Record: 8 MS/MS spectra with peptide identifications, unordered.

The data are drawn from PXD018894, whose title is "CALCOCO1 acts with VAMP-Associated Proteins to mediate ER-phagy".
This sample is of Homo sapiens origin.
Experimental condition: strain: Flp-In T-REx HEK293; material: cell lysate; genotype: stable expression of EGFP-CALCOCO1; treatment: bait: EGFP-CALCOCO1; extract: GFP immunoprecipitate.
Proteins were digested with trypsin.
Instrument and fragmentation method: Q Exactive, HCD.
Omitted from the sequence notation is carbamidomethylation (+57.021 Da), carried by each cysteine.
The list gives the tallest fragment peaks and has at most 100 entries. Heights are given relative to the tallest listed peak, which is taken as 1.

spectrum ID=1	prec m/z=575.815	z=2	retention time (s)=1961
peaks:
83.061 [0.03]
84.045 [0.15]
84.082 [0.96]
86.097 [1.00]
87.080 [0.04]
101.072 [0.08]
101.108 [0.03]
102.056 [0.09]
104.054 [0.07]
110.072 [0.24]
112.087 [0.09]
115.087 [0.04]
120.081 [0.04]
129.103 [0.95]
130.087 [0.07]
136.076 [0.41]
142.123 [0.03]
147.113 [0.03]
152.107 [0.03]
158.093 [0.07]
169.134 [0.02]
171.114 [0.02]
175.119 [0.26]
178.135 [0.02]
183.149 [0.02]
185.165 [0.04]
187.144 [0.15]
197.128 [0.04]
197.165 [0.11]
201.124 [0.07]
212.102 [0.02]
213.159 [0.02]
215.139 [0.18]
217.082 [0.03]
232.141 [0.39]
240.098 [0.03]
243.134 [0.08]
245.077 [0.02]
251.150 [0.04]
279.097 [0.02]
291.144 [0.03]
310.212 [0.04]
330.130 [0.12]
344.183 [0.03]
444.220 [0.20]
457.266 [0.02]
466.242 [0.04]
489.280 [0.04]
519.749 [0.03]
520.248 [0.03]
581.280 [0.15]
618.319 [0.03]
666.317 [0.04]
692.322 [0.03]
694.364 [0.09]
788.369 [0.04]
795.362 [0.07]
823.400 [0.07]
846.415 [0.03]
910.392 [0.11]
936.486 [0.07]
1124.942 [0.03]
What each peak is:
immonium E-H2O 84.045
immonium L/I 86.097
immonium E 102.056
immonium H 110.072
immonium R-NH3 112.087
y(1)-NH3 158.093
y(1) 175.119
a(2) 187.144
b(2)-H2O 197.128
b(2) 215.139
y(2) 232.141
IE internal 243.134
LH internal 251.150
y(5)^2 291.144
b(3)-H2O 310.212
TIE internal 344.183
y(4) 444.220
b(4) 457.266
y(5) 581.280
y(6) 694.364
y(7) 823.400
y(8) 936.486
Best hit: LTIELHPDGR, probability 0.99

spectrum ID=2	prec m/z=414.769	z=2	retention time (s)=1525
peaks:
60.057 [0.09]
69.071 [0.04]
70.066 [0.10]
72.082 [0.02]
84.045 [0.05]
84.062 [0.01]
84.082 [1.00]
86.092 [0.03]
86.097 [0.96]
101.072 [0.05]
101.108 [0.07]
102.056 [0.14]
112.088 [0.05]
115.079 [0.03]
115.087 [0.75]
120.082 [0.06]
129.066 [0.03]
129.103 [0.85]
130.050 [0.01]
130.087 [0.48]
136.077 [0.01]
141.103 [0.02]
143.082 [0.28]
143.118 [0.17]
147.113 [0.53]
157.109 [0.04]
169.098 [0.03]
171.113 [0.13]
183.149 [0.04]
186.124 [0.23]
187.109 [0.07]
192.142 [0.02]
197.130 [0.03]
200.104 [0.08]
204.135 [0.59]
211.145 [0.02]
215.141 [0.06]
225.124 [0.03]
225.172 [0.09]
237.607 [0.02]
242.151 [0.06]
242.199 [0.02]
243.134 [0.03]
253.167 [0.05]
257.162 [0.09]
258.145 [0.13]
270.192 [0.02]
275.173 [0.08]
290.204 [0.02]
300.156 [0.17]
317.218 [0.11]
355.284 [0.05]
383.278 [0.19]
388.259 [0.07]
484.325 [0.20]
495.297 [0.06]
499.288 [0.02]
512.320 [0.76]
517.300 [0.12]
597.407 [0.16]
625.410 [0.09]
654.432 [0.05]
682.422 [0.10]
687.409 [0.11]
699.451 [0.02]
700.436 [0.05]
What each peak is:
immonium E-H2O 84.045
immonium K-NH3 84.082
immonium L/I 86.097
immonium K 101.108
immonium E 102.056
immonium R-NH3 112.088
y(1)-H2O 129.103
y(1)-NH3 130.087
IG-CO internal 143.118
y(1) 147.113
IG internal 171.113
y(2)-H2O 186.124
y(2)-NH3 187.109
y(2) 204.135
LE-CO internal 215.141
LE-H2O internal 225.124
a(2) 242.199
LE internal 243.134
b(2)-NH3 253.167
b(2) 270.192
EIG internal 300.156
y(3) 317.218
a(3) 355.284
b(3) 383.278
a(4) 484.325
b(4)-NH3 495.297
b(4) 512.320
a(5) 597.407
b(5) 625.410
a(6) 654.432
b(6) 682.422
Best hit: RILEIGK, probability 0.99

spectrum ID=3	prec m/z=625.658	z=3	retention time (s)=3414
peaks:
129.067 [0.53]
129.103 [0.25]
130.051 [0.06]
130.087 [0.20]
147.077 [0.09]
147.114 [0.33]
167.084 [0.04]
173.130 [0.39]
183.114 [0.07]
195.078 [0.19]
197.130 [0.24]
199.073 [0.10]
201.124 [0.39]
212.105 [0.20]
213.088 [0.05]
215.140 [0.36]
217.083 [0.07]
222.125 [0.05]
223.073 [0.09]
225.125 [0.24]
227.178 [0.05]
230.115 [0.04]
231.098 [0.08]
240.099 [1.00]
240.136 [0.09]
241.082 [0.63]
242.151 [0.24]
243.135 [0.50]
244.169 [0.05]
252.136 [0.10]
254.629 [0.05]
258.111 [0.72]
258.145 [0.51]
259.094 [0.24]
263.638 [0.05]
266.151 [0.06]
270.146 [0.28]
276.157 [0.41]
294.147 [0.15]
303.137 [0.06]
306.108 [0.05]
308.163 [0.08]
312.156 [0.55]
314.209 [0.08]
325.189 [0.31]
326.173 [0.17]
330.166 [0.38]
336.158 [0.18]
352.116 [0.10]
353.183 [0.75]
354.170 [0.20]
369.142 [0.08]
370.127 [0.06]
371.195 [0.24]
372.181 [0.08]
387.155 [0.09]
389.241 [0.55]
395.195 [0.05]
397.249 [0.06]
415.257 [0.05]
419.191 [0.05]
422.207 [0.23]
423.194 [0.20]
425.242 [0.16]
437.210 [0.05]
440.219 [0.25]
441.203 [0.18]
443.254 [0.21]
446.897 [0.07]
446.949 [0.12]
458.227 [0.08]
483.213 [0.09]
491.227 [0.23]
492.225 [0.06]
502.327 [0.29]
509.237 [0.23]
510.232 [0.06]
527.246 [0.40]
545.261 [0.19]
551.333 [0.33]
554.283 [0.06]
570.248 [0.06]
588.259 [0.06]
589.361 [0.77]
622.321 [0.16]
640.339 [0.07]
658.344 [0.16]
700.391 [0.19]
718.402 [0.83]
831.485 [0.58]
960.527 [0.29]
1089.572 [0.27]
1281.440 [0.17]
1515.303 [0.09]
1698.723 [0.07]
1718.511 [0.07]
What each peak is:
y(1)-H2O 129.103
y(1)-NH3 130.087
y(1) 147.114
LS-CO internal 173.130
LS-H2O internal 183.114
ES-H2O internal 199.073
LS internal 201.124
EL-CO internal 215.140
ES internal 217.083
EL-H2O internal 225.125
LL internal 227.178
a(2) 230.115
EE-CO internal 231.098
b(2)-H2O 240.099
b(2)-NH3 241.082
QL internal 242.151
EL internal 243.135
b(2) 258.111
y(2)-H2O 258.145
EE internal 259.094
y(2) 276.157
LES-H2O internal 312.156
SLL internal 314.209
LES internal 330.166
b(3)-H2O 353.183
b(3)-NH3 354.170
QEE-H2O internal 369.142
b(3) 371.195
EEL internal 372.181
QEE internal 387.155
y(3) 389.241
b(4)-H2O 440.219
b(4)-NH3 441.203
LESL internal 443.254
b(4) 458.227
y(4) 502.327
b(5)-H2O 527.246
b(5) 545.261
y(5) 589.361
b(6)-H2O 640.339
b(6) 658.344
y(6)-H2O 700.391
y(6) 718.402
y(7) 831.485
y(8) 960.527
y(9) 1089.572
Best hit: EQLSSLQEELESLLEK, probability 0.99

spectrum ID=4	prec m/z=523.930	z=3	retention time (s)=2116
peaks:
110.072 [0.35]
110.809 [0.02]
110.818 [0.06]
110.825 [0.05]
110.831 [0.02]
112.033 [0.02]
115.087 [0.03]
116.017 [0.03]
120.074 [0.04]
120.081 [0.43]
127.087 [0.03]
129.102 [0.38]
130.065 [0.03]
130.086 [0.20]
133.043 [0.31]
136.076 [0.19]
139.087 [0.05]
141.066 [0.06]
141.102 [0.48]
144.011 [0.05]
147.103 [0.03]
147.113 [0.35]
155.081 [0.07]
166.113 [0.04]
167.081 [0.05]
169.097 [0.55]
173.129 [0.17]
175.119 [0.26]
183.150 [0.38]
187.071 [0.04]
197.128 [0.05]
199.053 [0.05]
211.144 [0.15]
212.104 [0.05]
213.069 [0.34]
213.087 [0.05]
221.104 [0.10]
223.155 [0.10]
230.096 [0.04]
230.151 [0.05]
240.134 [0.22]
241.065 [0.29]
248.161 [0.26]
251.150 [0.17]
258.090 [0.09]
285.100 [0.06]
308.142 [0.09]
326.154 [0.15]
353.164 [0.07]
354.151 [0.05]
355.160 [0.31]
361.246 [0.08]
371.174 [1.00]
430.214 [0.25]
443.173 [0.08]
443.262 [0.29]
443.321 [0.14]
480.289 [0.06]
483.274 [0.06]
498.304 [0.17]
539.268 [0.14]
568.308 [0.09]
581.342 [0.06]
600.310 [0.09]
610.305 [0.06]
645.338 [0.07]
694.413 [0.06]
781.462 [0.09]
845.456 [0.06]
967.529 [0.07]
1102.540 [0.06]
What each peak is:
immonium H 110.072
y(1)-H2O 129.102
y(1)-NH3 130.086
a(1) 133.043
y(1) 147.113
a(2) 230.096
y(2)-H2O 230.151
PAA internal 240.134
y(2) 248.161
b(2) 258.090
b(3)-H2O 353.164
PAAD internal 355.160
y(3) 361.246
b(3) 371.174
y(4)-H2O 480.289
y(4) 498.304
b(5) 539.268
y(11)-CH4SO^2 568.308
y(5)-CH4SO 581.342
y(11)^2 600.310
b(6) 610.305
y(5) 645.338
y(7)-CH4SO 781.462
y(7) 845.456
Best hit: CPLPAADSLM[+15.9949]HLTK, probability 0.99

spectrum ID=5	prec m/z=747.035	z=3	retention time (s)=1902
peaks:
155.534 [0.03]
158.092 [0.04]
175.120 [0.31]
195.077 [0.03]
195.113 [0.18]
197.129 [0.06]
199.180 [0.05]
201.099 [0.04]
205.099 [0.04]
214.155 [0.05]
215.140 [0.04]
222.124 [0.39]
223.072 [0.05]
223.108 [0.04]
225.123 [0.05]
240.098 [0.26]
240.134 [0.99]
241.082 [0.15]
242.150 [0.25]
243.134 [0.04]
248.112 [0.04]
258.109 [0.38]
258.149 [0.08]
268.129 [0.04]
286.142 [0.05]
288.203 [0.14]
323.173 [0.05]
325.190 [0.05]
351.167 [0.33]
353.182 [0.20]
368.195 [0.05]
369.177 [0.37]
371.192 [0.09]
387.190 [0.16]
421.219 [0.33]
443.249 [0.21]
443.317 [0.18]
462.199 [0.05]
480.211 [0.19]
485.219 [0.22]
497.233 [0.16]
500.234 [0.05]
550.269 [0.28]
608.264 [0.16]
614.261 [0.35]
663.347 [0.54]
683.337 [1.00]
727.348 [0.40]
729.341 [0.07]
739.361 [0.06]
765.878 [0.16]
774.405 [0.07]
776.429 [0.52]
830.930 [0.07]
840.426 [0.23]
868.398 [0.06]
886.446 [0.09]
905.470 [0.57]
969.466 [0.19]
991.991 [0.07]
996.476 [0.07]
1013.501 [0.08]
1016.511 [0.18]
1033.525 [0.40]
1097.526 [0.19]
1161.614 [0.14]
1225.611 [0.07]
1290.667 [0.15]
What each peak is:
y(1)-NH3 158.092
y(1) 175.120
b(2)-H2O 240.134
b(2) 258.149
EQL-H2O internal 353.182
b(3)-H2O 369.177
EQL internal 371.192
b(3) 387.190
y(3)-CH4SO 421.219
y(3) 485.219
b(4)-H2O 497.233
LQEE internal 500.234
y(4) 614.261
y(5)-CH4SO 663.347
y(5) 727.348
b(6)-NH3 739.361
y(6)-CH4SO 776.429
y(6) 840.426
b(7)-NH3 868.398
y(7)-CH4SO 905.470
y(7) 969.466
b(8)-H2O 996.476
y(8) 1097.526
y(9) 1225.611
y(10)-CH4SO 1290.667
Best hit: EKEQLQEEKQELLEYM[+15.9949]R, probability 0.99

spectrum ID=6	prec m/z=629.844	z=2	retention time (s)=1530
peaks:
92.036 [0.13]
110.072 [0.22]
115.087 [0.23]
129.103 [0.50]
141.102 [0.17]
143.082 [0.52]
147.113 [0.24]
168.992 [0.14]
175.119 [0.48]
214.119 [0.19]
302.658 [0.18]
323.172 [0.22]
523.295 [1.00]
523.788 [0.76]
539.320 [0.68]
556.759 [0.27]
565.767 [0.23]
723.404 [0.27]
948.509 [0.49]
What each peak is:
a(2) 115.087
y(1)-H2O 129.103
b(2) 143.082
y(1) 147.113
b(3) 214.119
PPQ internal 323.172
y(10)^2 523.295
y(5) 539.320
y(7) 723.404
y(9) 948.509
Best hit: AAAPPQPSPPPTK, probability 0.99

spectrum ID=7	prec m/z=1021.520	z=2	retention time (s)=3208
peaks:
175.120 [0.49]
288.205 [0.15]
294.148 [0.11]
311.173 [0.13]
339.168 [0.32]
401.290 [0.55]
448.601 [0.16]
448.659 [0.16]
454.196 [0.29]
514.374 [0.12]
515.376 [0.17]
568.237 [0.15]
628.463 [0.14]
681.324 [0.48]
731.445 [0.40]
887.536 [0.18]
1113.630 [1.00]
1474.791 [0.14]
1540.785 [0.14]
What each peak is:
y(1) 175.120
y(2) 288.205
a(3) 311.173
b(3) 339.168
b(4) 454.196
b(5) 568.237
b(6) 681.324
y(7) 731.445
y(9) 887.536
y(11) 1113.630
y(14) 1474.791
Best hit: [-17.0265]-QNIDNLM[+15.9949]TPEGVGLTTALR, probability 0.99

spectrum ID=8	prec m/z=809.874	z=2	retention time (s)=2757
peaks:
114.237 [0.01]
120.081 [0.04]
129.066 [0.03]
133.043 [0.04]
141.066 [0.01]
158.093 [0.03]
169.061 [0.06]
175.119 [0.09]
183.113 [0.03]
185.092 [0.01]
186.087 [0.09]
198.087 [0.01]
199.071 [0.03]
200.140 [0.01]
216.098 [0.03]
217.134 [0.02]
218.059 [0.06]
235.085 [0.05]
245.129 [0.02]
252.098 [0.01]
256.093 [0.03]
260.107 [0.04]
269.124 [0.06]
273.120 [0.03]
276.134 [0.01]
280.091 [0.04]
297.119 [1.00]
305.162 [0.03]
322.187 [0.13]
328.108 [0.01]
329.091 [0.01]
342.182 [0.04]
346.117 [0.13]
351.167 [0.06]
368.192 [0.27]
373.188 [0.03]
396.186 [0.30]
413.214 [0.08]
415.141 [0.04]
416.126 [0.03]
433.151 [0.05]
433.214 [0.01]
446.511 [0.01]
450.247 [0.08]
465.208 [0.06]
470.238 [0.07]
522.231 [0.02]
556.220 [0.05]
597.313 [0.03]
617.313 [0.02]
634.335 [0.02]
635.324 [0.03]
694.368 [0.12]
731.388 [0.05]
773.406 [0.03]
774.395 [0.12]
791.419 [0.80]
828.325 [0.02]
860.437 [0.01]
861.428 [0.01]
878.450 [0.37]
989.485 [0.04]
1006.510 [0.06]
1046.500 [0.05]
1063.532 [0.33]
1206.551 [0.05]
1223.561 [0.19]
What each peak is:
immonium F 120.081
immonium C(cam) 133.043
a(2) 141.066
y(1)-NH3 158.093
b(2) 169.061
y(1) 175.119
SP internal 185.092
GQ internal 186.087
QS-H2O internal 198.087
QS internal 216.098
PF-CO internal 217.134
CG internal 218.059
PF internal 245.129
VC internal 260.107
a(3) 269.124
GQS internal 273.120
FQ internal 276.134
b(3)-NH3 280.091
b(3) 297.119
y(2)-NH3 305.162
y(2) 322.187
PPF internal 342.182
CGQ internal 346.117
a(4) 368.192
PFQ internal 373.188
b(4) 396.186
CGQS internal 433.151
y(3) 450.247
PPFQ internal 470.238
b(5) 556.220
y(4) 597.313
y(5) 694.368
y(6)-NH3 774.395
y(6) 791.419
b(8) 828.325
y(7)-H2O 860.437
y(7)-NH3 861.428
y(7) 878.450
y(8)-NH3 989.485
y(8) 1006.510
y(9)-NH3 1046.500
y(9) 1063.532
y(10) 1223.561
Best hit: [-17.0265]-QGQVCGQSPPFQFR, probability 0.99